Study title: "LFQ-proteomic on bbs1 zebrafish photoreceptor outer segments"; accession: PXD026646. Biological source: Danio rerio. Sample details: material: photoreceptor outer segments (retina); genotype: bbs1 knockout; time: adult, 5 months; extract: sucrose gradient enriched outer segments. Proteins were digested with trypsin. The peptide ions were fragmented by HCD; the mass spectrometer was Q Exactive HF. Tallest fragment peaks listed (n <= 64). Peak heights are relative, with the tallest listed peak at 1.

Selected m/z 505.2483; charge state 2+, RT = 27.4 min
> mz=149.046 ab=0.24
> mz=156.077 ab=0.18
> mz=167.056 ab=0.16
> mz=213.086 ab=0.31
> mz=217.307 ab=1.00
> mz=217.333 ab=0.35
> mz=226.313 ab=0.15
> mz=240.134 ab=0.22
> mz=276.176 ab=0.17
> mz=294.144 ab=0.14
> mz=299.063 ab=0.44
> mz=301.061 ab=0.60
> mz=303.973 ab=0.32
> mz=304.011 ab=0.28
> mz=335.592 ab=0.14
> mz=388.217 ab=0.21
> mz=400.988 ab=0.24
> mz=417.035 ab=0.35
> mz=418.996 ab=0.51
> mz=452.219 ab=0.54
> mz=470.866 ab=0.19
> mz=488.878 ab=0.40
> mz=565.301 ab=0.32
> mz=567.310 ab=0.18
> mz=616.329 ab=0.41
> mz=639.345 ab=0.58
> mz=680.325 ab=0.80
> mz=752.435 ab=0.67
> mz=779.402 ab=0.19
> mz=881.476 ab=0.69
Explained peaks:
452.219 → y4
565.301 → y5
680.325 → y6
779.402 → y7
388.217 → y4-CH4SO
616.329 → y6-CH4SO
213.086 → b2-H2O
Top candidate: ETVDISM(ox)AK (almost certain)
Modified residues: oxidation on M7 | Formula: C41H72N10O17S | Monoisotopic mass: 1008.4798 Da | Precursor mass error: +2.3 ppm | Matched intensity: 25% | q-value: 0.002 | Protein: Annexin (anxa11b, Q804G3) | Residues: 330-338 | Observed mass: 1008.482 Da | Stretches of unproven order: E1-T2, S6-K9